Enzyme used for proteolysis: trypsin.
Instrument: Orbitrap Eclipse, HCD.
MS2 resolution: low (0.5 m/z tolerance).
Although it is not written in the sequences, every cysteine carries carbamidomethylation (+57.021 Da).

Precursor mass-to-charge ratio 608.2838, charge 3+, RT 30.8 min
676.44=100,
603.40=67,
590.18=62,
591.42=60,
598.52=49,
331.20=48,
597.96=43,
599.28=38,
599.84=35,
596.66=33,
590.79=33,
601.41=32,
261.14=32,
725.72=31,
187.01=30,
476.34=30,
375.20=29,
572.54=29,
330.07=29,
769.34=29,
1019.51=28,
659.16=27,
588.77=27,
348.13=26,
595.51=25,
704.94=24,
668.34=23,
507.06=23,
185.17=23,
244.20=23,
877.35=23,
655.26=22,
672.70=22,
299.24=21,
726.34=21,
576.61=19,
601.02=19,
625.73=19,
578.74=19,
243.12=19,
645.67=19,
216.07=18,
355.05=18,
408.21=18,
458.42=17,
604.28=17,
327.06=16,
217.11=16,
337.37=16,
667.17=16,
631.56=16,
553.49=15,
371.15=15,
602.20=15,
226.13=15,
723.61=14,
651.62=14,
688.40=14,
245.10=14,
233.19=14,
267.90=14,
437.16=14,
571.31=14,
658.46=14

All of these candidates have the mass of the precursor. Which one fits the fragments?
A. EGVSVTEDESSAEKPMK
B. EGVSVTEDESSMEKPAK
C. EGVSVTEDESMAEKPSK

EGVSVTEDESMAEKPSK, labeled C. Matches (b and y ions) = 7 for A, 7 for B and 10 for C.

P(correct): 99%
Fragment matches: {"187.01": "b2+", "216.07": "y2-H2O+", "331.20": "y3+", "355.05": "b4-H2O+", "571.31": "y5-NH3+", "625.73": "y11++", "659.16": "y6+", "676.44": "y12++", "725.72": "y13++", "769.34": "y14++", "877.35": "y8+"}